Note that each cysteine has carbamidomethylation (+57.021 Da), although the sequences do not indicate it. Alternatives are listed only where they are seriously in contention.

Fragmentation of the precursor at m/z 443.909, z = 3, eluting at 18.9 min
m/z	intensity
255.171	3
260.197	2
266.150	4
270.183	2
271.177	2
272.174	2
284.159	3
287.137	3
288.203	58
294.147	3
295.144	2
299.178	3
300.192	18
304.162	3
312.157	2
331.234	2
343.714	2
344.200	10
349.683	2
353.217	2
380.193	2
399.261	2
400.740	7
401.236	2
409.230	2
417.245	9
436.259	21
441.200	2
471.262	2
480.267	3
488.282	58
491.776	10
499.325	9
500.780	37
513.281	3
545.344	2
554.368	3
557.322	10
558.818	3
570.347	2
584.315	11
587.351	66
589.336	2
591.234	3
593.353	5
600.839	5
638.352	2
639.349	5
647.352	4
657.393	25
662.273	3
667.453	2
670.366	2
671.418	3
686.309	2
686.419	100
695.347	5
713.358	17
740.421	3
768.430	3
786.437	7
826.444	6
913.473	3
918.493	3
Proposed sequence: ESIEALRQDIR (prob. 99%)
Modifications: none
Elemental formula: C55H96N18O20
Share of listed intensity explained: 29%
Cleavages seen: 8 of 10
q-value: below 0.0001
Order not shown by the fragments: Q8-D9, I10-R11
Peaks accounted for: {"266.150": "y4++", "271.177": "y2-NH3+", "288.203": "y2+", "312.157": "b3-H2O+", "344.200": "y5++", "400.740": "y6++", "436.259": "y7++", "441.200": "b4-H2O+", "491.776": "y8-H2O++", "500.780": "y8++", "513.281": "y4-H2O+", "557.322": "y9++", "600.839": "y10++", "670.366": "y5-NH3+"}
Probably co-isolated: SIVVAIER, charge 2, m/z 443.77; its peaks: b3+ 300.192, y2+ 304.162, b4+ 399.261, y3+ 417.245, y4+ 488.282, y5+ 587.351, y6+ 686.419

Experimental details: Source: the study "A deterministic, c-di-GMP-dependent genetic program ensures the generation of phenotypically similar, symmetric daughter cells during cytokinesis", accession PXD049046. The sample analysed here came from Myxococcus xanthus. Sample details: material: cells; treatment: biotin 100 µM and cephalexin 35 µg/ml; time: 4 h; medium: 1% CTT liquid medium; extract: streptavidin enrichment of biotinylated proteins, on-bead tryptic digest. Digested with trypsin. Recorded with HCD fragmentation (instrument: Orbitrap Exploris 480).